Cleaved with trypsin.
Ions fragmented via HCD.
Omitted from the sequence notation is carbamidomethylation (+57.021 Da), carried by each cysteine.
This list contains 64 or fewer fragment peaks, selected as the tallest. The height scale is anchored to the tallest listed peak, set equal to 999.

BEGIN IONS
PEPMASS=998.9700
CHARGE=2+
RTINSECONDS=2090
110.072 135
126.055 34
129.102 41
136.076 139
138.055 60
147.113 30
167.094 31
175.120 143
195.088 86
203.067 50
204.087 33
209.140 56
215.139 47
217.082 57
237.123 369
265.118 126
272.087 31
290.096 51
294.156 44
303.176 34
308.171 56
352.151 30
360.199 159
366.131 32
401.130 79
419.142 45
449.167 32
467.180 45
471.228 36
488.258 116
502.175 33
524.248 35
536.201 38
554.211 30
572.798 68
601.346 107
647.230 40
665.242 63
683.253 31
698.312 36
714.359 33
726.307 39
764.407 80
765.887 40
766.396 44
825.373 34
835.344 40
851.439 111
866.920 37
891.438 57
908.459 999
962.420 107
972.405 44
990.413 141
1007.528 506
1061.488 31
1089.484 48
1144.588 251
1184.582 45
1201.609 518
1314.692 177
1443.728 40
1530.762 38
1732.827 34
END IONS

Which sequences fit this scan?
TYSDSELGHVGSYLQGQR (prob. 99%)

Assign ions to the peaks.
H immonium (110.072) | Y immonium (136.076) | internal-GH-28 (167.094) | y1 (175.120) | internal-GH (195.088) | internal-SD (203.067) | internal-SE (217.082) | a2 (237.123) | b2 (265.118) | internal-SDS-18 (272.087) | internal-SDS (290.096) | internal-GHV (294.156) | y2 (303.176) | internal-LGH (308.171) | b3 (352.151) | y3 (360.199) | internal-YSD (366.131) | internal-SDSE (419.142) | b4-18 (449.167) | b4 (467.180) | y4-17 (471.228) | y4 (488.258) | b5-18 (536.201) | b5 (554.211) | y10^2 (572.798) | y5 (601.346) | b6-18 (665.242) | b6 (683.253) | y6 (764.407) | y14^2 (765.887) | b8-18 (835.344) | y7 (851.439) | y16^2 (866.920) | y8-17 (891.438) | y8 (908.459) | a9 (962.420) | b9-18 (972.405) | b9 (990.413) | y9 (1007.528) | a10 (1061.488) | b10 (1089.484) | y10 (1144.588) | y11-17 (1184.582) | y11 (1201.609) | y12 (1314.692) | y13 (1443.728) | y14 (1530.762) | y16 (1732.827)

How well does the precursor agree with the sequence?
The computed m/z is 998.9716; the error is therefore -1.6 ppm.

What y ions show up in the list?
y1, y2, y3, y4, y5, y6, y7, y8, y9, y10, y11, y12, y13, y14 and y16.